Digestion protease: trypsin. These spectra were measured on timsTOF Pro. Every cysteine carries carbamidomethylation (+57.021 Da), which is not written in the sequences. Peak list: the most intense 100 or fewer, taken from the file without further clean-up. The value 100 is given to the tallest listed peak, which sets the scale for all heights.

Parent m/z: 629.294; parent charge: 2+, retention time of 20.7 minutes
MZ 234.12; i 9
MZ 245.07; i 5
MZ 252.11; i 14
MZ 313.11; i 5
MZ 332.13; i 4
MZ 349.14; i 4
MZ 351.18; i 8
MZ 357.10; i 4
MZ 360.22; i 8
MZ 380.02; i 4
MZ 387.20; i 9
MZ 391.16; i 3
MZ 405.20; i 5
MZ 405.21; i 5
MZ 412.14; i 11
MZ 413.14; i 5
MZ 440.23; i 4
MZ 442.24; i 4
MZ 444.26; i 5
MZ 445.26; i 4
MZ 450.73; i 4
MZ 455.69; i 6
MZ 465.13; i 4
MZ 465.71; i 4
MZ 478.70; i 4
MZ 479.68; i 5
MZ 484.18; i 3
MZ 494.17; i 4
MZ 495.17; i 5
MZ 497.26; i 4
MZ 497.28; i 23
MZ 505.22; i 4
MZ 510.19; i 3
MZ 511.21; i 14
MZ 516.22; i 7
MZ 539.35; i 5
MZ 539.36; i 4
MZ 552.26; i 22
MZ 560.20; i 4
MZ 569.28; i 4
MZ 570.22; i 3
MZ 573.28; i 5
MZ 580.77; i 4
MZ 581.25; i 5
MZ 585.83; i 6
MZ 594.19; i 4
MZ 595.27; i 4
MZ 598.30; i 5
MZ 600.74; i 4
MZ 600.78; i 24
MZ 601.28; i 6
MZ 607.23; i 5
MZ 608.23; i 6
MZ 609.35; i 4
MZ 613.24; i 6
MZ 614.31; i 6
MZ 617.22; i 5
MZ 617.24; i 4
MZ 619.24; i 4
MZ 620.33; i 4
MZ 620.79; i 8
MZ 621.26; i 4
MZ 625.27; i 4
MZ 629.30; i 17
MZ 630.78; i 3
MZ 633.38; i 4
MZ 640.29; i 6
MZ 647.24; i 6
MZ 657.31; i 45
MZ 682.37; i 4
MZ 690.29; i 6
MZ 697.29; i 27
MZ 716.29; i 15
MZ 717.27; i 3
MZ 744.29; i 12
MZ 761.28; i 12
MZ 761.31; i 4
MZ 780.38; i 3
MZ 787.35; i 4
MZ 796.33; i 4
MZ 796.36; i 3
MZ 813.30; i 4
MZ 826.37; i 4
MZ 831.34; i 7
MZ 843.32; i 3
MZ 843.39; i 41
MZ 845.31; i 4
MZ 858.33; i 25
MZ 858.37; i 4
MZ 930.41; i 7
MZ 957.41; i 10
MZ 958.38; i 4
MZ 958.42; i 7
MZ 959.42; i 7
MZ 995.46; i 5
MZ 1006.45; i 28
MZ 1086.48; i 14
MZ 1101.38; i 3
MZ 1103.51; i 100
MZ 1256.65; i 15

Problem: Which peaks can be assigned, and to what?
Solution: 1103.51 [y(8)]; 657.31 [y(5)]; 843.39 [y(6)]; 1006.45 [y(7)]; 858.33 [internal PYWCHN]; 600.78 [y(9) 2+]; 497.28 [y(4)]; 552.26 [y(8) 2+]; 252.11 [internal HN]; 511.21 [internal CHNV]; 1086.48 [y(8)-NH3]; 412.14 [internal CHN]; 234.12 [b(3)-H2O]; 360.22 [y(3)]; 620.79 [p-NH3 2+]; 601.28 [b(5)]; 647.24 [internal YWCH]; 640.29 [y(5)-NH3]; 413.14 [internal CHN iso1]; 607.23 [internal PYWC]; 573.28 [a(5)]; 761.31 [b(6)]; 826.37 [y(6)-NH3]; 484.18 [internal WCH]

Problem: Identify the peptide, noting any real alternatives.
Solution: GPPYWCHNVK
Estimated probability: 99%

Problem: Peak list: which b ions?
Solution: b5 and b6.

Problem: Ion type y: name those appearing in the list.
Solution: y3, y4, y5, y6, y7, y8 and y9.

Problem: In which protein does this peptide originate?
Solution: Prosaposin (A0A8K9VDR4, Oncorhynchus mykiss), residues 30 to 39; number of other genes with the same peptide: 12.

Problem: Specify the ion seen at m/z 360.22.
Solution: The ion y(3) accounts for m/z 360.22: the last 3 residues (NVK), charge 1+.